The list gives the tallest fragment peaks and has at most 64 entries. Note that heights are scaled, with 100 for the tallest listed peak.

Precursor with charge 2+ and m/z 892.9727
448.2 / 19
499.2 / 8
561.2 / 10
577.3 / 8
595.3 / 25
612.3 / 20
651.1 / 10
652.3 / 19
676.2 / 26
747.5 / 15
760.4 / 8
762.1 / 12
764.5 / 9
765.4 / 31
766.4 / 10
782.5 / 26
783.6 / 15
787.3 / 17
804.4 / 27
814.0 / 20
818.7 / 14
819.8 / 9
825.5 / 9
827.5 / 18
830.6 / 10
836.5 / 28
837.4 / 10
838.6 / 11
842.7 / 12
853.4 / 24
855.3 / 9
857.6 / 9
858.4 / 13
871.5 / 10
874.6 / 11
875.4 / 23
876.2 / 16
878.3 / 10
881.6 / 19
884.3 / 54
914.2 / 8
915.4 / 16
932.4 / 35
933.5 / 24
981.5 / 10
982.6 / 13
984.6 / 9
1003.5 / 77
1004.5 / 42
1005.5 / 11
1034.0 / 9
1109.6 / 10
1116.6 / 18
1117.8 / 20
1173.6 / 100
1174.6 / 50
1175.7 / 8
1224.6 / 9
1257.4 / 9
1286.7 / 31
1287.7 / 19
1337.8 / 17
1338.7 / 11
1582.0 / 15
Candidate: SALNLLGLAQQDLDEGK [firm, 99%]
Chemical formula: C76H129N21O28
Mass error: -0.4 ppm
Matched intensity: 71%
Cleavages seen: 10 of 16
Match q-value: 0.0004
Measured neutral mass: 1783.931 Da
Cleavage: one end was not made by the enzyme
Residues the ladder does not order: S1-A2, L3-L5, D14-K17
Peaks accounted for: 448.2 y4, 561.2 y5, 676.2 y6, 804.4 y7, 932.4 y8, 1003.5 y9, 1116.6 y10, 1173.6 y11, 1286.7 y12, 814.0 y15++, 499.2 b5, 612.3 b6, 782.5 b8, 853.4 b9, 981.5 b10, 1109.6 b11, 1224.6 b12, 1337.8 b13, 787.3 y7-NH3, 915.4 y8-NH3, 595.3 b6-NH3, 652.3 b7-NH3, 764.5 b8-H2O, 765.4 b8-NH3, 836.5 b9-NH3, 884.3 prec-H2O++, 766.4 b8-NH3 iso1, 783.6 b8 iso1, 837.4 b9-NH3 iso1, 933.5 y8 iso1, 1004.5 y9 iso1, 1174.6 y11 iso1, 1287.7 y12 iso1, 1338.7 b13 iso1

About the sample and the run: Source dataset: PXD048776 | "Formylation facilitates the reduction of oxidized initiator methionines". Sample origin: Escherichia coli. Sample conditions: method: C18 nanoLC, Orbitrap Fusion Lumos, positive mode, DDA CID. Protease used: trypsin. Spectra were acquired by CID fragmentation. Expect fragment mass errors of up to 0.5 m/z.